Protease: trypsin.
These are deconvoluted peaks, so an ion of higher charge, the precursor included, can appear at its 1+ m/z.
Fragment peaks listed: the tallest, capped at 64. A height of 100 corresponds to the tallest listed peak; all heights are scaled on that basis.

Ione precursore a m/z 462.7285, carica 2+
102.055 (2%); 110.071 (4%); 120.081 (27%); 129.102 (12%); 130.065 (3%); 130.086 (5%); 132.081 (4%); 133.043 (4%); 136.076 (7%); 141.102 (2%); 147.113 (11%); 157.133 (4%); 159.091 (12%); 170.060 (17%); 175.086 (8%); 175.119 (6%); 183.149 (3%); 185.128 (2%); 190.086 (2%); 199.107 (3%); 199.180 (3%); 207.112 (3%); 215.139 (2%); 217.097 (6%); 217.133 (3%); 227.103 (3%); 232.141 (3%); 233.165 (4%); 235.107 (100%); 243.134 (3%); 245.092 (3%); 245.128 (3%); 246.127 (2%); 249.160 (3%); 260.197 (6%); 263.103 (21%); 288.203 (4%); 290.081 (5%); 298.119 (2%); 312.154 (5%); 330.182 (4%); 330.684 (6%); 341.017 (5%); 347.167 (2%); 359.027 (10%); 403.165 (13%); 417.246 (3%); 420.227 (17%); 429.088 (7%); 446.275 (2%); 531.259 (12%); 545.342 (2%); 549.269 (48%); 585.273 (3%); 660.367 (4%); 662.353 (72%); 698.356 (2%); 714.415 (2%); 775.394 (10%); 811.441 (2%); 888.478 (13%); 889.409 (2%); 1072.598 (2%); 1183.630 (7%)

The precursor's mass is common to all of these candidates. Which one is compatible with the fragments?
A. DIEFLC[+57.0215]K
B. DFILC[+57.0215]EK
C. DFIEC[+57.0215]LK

Answer: C
Matched b and y ions: 2 for A, 4 for B and 6 for C.

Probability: 0.99
Fragment matches: y1 147.113; y2 260.197; y3 420.227; y4 549.269; y5 662.353; b2 263.103; y1-H2O 129.102; y1-NH3 130.086; y4-H2O 531.259; b2-H2O 245.092; a2 235.107; IE-CO internal 215.139; IE internal 243.134; EC[+57.0215] internal 290.081; IEC[+57.0215] internal 403.165; imm. E 102.055; imm. F 120.081; imm. C(cam) 133.043